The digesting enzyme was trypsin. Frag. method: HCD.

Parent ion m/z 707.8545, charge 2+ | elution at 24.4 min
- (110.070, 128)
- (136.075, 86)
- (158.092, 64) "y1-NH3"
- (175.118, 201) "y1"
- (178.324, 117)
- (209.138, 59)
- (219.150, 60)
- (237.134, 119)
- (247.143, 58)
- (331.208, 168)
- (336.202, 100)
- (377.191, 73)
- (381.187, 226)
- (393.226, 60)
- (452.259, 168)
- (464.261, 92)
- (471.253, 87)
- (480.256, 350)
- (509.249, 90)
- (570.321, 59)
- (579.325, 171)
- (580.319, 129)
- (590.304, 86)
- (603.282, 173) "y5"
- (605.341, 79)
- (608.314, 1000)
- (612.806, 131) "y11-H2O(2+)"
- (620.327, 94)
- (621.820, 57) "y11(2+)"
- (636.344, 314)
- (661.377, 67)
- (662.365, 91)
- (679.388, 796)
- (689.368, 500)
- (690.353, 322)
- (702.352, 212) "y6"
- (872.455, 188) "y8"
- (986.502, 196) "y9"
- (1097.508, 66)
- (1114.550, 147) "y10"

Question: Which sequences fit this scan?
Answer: TAQQNGLVNQADR
Confidence: secure, 99%